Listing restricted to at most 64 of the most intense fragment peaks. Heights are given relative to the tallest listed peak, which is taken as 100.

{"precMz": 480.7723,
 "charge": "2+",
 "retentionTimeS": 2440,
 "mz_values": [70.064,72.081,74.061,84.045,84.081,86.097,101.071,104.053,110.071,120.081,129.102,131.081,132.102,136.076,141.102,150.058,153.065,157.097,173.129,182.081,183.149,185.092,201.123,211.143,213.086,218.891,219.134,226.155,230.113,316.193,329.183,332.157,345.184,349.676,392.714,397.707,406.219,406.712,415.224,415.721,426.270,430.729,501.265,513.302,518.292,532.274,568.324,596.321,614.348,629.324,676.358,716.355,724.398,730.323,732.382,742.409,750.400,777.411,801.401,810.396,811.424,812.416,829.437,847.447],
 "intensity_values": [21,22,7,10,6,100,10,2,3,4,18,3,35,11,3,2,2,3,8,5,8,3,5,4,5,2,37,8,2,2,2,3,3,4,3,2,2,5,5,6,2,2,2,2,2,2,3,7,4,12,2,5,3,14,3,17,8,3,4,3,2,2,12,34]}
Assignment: LPKSSTQSL (firm, 99%)
Chemical formula: C41H73N11O15
Backbone bonds with an ion: 7 of 8
Organism: Homo sapiens
Neutral mass: 959.530 Da
Order not fixed by the main ion series: K3-S4
Peak assignments: 70.064 (Imm-P), 74.061 (Imm-T), 84.045 (Imm-Q-NH3), 84.081 (Imm-K-NH3), 86.097 (Imm-L/I), 101.071 (Imm-Q), 132.102 (y_1), 183.149 (a_2), 201.123 (y_2-H2O), 211.143 (b_2), 219.134 (y_2), 226.155 (internal PK), 230.113 (internal TQ), 329.183 (y_3-H2O), 406.219 (b_8-H2O^2+), 406.712 (b_8-NH3^2+), 415.224 (b_8^2+), 415.721 (y_8-NH3^2+), 426.270 (b_4), 501.265 (internal PKSST), 513.302 (b_5), 614.348 (b_6), 629.324 (internal PKSSTQ), 724.398 (b_7-H2O), 732.382 (y_7-H2O), 742.409 (b_7), 750.400 (y_7), 811.424 (b_8-H2O), 812.416 (b_8-NH3), 829.437 (b_8), 847.447 (y_8)

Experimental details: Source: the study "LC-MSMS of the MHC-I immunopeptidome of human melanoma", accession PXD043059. In terms of species, the sample is from Homo sapiens. Conditions of this sample: extract: MHC class I immunoprecipitated peptides. The workflow contained no protease digestion step. Acquired on orbitrap.